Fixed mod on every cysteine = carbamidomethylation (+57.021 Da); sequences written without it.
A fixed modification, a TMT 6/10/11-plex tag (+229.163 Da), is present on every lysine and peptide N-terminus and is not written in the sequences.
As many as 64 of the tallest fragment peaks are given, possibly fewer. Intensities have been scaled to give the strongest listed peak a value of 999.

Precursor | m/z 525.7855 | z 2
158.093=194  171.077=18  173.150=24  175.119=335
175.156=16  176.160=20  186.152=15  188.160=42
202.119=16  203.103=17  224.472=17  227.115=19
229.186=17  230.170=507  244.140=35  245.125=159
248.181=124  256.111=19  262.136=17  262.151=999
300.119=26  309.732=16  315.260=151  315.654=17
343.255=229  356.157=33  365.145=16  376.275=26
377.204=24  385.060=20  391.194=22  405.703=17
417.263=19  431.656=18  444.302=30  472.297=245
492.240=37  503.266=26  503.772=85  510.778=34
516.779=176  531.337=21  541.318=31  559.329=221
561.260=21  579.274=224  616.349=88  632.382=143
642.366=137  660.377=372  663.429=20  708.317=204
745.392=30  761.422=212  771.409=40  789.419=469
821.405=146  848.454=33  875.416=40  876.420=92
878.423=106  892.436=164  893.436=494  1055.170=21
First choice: LESTESR
Confidence: confident, 99%
Could also be: none close
PTMs: only the fixed ones
Chemical formula: C40[13C]4H76N11[15N]O17
Theoretical neutral mass: 1049.5556 Da
Precursor mass error: +0.8 ppm
Matched intensity: 72%
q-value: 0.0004
Protein: Prelamin-A/C (LMNA, P02545)
Residues: 421-427
Species: Homo sapiens
Ions assigned:
* 175.119 = y1
* 262.151 = y2
* 391.194 = y3
* 492.240 = y4
* 579.274 = y5
* 708.317 = y6
* 343.255 = b1
* 472.297 = b2
* 559.329 = b3
* 660.377 = b4
* 789.419 = b5
* 158.093 = y1-17
* 244.140 = y2-18
* 245.125 = y2-17
* 561.260 = y5-18
* 541.318 = b3-18
* 642.366 = b4-18
* 771.409 = b5-18
* 315.260 = a1
* 444.302 = a2
* 531.337 = a3
* 632.382 = a4
* 761.422 = a5
* 516.779 = p-18(2+)
* 230.170 = whole tag

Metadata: The sample originates from Homo sapiens. Recorded for this sample: material: lung tissue; clinical group: never-smoker lung adenocarcinoma without EGFR or ALK alteration; extract: tryptic peptides, high-pH reversed-phase fraction, global proteome; fraction: 20. The proteins underwent trypsin digestion. The instrument in this experiment was Q Exactive; ions were fragmented by HCD.